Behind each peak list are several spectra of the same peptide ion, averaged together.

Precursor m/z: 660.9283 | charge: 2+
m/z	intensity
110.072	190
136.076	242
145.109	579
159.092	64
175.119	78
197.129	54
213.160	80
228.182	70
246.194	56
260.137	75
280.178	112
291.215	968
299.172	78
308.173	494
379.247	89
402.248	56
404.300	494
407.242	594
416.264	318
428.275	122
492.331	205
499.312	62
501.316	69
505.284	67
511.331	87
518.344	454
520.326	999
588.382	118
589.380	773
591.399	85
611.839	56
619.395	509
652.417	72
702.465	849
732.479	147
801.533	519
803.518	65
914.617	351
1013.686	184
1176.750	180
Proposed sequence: [iTRAQ4plex]-YVLVLANLK[iTRAQ4plex]
Posterior probability: 99%
Next best: n/a
PTMs: an iTRAQ 4-plex tag on the N-terminus and an iTRAQ 4-plex tag on K9
Formula: C58[13C]6H109N13[15N]2O14
Monoisotopic mass: 1319.8420 Da
Stretches of unproven order: none
Fragment ions: 136.08 = immonium Y, 145.11 = tag ion, 213.16 = int VL, 280.18 = a1, 291.22 = y1, 299.17 = int LAN, 308.17 = b1, 379.25 = a2, 404.30 = y2, 407.24 = b2, 492.33 = a3, 501.32 = y3-NH3, 518.34 = y3, 520.33 = b3, 589.38 = y4, 591.40 = a4, 619.40 = b4, 652.42 = parent-NH3++, 702.47 = y5, 732.48 = b5, 801.53 = y6, 803.52 = b6, 914.62 = y7, 1013.69 = y8

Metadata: Source organism: Plasmodium falciparum. Fragmentation method: HCD.